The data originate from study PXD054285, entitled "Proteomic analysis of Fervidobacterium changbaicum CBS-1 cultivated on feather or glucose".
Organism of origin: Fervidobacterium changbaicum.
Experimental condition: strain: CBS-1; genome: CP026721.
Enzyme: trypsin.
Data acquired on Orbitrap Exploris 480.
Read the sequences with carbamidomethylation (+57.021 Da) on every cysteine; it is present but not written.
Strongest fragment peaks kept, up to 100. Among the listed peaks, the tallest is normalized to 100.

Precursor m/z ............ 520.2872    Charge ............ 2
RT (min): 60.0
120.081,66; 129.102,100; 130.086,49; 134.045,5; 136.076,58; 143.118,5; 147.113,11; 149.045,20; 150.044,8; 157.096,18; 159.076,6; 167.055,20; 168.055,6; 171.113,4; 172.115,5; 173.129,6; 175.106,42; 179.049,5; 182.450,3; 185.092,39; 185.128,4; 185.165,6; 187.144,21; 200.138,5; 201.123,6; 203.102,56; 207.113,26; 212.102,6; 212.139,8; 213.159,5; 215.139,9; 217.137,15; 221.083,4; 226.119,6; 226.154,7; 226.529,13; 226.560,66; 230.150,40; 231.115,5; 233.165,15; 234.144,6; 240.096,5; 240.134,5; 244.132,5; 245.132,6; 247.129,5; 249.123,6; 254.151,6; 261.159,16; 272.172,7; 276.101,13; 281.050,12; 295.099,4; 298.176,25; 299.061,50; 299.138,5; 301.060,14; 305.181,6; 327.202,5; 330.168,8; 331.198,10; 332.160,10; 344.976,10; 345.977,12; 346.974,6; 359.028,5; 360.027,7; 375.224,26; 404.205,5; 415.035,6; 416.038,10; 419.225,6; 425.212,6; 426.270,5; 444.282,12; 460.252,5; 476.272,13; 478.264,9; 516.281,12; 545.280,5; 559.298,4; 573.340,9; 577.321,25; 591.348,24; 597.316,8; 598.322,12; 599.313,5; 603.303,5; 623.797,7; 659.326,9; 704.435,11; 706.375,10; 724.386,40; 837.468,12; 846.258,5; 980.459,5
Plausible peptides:
#1 TTIFTTKLD: 99%
Modifications: none | Matched intensity: 29% | Cleavages seen: 7 of 8 | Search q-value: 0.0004 | Organism: Fervidobacterium changbaicum | Cleavage: one end was not made by the enzyme | Order not shown by the fragments: none
Assigned peaks: imm(F) at 120.081; y1 at 134.045; a2 at 175.106; b2-18 at 185.092; b2 at 203.102; y2 at 247.129; b3-18 at 298.176; int(TTK) at 331.198; y3 at 375.224; int(TTKL) at 444.282; y4 at 476.272; int(FTTK) at 478.264; y5 at 577.321; y6-18 at 706.375; y6 at 724.386; y7 at 837.468